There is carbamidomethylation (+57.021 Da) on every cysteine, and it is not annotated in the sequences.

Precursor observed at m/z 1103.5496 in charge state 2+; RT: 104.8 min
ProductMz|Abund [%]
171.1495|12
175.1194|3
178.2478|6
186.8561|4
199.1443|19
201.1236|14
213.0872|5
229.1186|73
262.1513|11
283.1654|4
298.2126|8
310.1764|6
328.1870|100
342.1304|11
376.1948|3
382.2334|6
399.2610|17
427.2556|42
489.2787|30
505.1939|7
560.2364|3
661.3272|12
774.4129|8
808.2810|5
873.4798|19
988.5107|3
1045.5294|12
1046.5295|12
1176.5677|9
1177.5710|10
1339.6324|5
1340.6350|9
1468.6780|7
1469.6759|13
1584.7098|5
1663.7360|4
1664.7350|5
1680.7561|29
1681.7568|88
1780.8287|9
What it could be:
1. VEVVVPDEYMGDVIGDLNSR | fairly high
Theoretical neutral mass: 2205.0623 Da | Intensity explained: 80% | Cleavages seen: 16 of 19 | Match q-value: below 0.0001 | Neutral mass: 2205.085 Da | Residues whose order the peaks leave open: V1-E2, P6-D7, G15-D16
Explained peaks: 171.1495 (internal-VV-CO); 175.1194 (y1); 199.1443 (internal-VV); 201.1236 (a2); 213.0872 (internal-PD); 229.1186 (b2); 262.1513 (y2); 298.2126 (internal-VVV); 310.1764 (b3-H2O); 328.1870 (b3); 342.1304 (internal-PDE); 376.1948 (y3); 399.2610 (a4); 427.2556 (b4); 489.2787 (y4); 505.1939 (internal-PDEY); 661.3272 (y6); 774.4129 (y7); 873.4798 (y8); 988.5107 (y9); 1045.5294 (y10); 1046.5295 (y10 M+1); 1176.5677 (y11); 1177.5710 (y11 M+1); 1339.6324 (y12); 1340.6350 (y12 M+1); 1468.6780 (y13); 1469.6759 (y13 M+1); 1663.7360 (y15-NH3); 1664.7350 (y15-NH3 M+1); 1680.7561 (y15)

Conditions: Sample from Moorella thermoacetica ATCC 39073. The protease here was trypsin. Setup: Orbitrap Fusion Lumos, HCD.